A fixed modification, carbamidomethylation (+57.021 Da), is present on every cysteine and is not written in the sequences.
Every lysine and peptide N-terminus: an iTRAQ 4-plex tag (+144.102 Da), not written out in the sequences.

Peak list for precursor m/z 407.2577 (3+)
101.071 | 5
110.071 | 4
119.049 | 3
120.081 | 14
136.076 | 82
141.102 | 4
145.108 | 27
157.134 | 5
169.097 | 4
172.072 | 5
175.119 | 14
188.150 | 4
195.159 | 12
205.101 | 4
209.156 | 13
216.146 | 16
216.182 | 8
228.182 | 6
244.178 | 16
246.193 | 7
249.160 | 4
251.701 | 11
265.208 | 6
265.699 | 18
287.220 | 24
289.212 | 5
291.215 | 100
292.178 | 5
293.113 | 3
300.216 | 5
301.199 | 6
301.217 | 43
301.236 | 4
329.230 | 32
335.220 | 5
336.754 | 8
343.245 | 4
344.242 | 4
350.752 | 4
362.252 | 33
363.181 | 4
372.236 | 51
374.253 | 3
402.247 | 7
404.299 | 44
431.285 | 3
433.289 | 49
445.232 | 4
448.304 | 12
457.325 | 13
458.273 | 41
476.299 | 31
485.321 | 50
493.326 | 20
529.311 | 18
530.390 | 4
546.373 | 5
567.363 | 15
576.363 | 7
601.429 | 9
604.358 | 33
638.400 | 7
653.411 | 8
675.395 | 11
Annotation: 291.215 [y1]; 404.299 [y2]; 567.363 [y3]; 638.400 [y4]; 244.178 [b1]; 372.236 [b2]; 485.321 [b3]; 653.411 [b5]; 216.182 [a1]; 344.242 [a2]; 457.325 [a3]; 101.071 [Q immonium]; 136.076 [Y immonium]; 145.108 [whole tag]
Possible identities:
#1 VQLPAYLK (0.99)
Modifications: only the fixed ones; Elemental formula: C53[13C]6H98N12[15N]2O13; Share of listed intensity explained: 42%; Bond coverage: 7 of 7; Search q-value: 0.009; Protein: CDGSH iron-sulfur domain-containing protein 2 (Cisd2, Q9CQB5); Species: Mus musculus; Observed mass: 1218.751 Da; Order not fixed by the main ion series: none

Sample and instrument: Species sampled: Mus musculus. Conditions of this sample: material: sperm; itraq mix: Cmtm4 knockout and wild type. Peptides were generated by digestion with trypsin. The mass spectrometer used for acquisition was Q Exactive.